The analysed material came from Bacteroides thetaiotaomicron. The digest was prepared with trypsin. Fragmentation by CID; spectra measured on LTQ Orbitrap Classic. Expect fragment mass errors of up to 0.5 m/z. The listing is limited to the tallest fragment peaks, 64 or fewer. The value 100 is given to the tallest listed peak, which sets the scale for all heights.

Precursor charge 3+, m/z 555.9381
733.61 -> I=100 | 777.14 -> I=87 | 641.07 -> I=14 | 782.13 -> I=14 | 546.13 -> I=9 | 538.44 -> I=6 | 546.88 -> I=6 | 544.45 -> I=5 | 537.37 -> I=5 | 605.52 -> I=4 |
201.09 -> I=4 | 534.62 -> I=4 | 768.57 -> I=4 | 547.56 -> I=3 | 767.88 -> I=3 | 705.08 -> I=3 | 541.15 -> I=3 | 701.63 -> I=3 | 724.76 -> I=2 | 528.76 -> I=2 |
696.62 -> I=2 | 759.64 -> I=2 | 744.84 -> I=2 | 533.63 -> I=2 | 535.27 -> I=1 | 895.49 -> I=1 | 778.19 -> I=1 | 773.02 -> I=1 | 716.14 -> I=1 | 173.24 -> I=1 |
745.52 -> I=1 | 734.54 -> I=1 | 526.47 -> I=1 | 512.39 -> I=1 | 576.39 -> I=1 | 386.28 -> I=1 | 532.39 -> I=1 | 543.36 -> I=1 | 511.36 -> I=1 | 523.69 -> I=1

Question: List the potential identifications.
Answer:
1. ISGQAEEM[+15.9949]LDTAKEK - 0.99

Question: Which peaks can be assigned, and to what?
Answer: 541.15 = y9^2, 605.52 = y10^2, 641.07 = y11^2, 705.08 = y12^2, 733.61 = y13^2, 777.14 = y14^2, 201.09 = b2, 546.13 = b10^2, 767.88 = y14-H2O^2

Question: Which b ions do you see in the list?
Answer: b2 and b10.

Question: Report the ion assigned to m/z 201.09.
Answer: The identity of the m/z 201.09 peak is b2: the first 2 residues (IS), charge 1+.